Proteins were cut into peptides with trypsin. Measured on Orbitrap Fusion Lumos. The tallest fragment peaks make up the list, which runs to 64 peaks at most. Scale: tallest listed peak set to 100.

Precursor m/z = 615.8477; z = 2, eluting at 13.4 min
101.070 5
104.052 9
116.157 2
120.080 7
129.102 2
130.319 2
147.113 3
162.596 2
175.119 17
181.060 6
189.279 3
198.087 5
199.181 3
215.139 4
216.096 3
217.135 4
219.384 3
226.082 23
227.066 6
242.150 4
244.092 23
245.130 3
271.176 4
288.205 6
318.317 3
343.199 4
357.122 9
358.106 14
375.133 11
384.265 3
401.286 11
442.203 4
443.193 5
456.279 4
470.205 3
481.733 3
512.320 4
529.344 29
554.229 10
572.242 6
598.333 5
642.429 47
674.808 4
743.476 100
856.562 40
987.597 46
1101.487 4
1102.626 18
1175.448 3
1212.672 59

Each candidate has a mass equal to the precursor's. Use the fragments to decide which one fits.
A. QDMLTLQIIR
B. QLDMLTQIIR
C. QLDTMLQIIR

A

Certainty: 99%
Matched peaks: 175.119 y(1) +R, 288.205 y(2) +I, 401.286 y(3) +I, 529.344 y(4) +Q, 642.429 y(5) +L, 743.476 y(6) +T, 856.562 y(7) +L, 987.597 y(8) +M, 1102.626 y(9) +D, 244.092 b(2) +QD, 375.133 b(3) +M, 271.176 y(2)-NH3, 512.320 y(4)-NH3, 226.082 b(2)-H2O, 227.066 b(2)-NH3, 357.122 b(3)-H2O, 358.106 b(3)-NH3, 470.205 b(4)-H2O, 572.242 b(5)-NH3, 101.070 a(1), 216.096 a(2), 215.139 internal-LT, 217.135 internal-ML-CO, 242.150 internal-LQ, 245.130 internal-ML, 343.199 internal-TLQ, 456.279 internal-LTLQ, 104.052 Imm-M